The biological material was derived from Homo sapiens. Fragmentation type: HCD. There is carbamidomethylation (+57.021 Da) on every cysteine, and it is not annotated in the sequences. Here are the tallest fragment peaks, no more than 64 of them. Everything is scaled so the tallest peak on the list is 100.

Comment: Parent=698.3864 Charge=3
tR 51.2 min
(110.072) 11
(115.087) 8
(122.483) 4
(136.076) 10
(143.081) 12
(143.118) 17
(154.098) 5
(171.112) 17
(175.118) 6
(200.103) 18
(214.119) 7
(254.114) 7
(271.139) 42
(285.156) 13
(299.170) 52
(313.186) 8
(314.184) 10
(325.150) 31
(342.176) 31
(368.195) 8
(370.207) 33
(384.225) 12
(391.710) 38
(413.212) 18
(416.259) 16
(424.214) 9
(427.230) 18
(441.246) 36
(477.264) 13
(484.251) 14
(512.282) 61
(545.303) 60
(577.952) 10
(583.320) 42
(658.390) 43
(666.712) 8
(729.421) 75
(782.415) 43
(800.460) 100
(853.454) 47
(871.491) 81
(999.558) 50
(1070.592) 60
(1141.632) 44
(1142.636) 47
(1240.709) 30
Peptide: AVQAAAAQAAVAAQAAALEQLR (prob. 99%)
Modified residues: none; Elemental formula: C89H153N29O29; Theoretical neutral mass: 2092.1389 Da; Backbone bonds with an ion: 18 of 21; Protein: AT-rich interactive domain-containing protein 3A (ARID3A, Q99856); Protein's organism: Homo sapiens; Precursor neutral mass: 2092.137 Da; Residues the ladder does not order: A1-V2, Q8-A9, Q20-L21
Peaks accounted for:
115.087 AA-CO internal
143.081 AA internal
143.118 a_2
171.112 b_2
175.118 y_1
200.103 QA internal
214.119 AAA internal
271.139 QAA internal
285.156 AAAA internal
299.170 b_3
313.186 AAVA internal
342.176 QAAA internal
370.207 b_4
416.259 y_3
424.214 b_5-NH3
441.246 b_5
512.282 b_6
545.303 y_4
583.320 b_7
658.390 y_5
729.421 y_6
782.415 b_9
800.460 y_7
853.454 b_10
871.491 y_8
999.558 y_9
1070.592 y_10
1141.632 y_11
1142.636 y_11 iso1
1240.709 y_12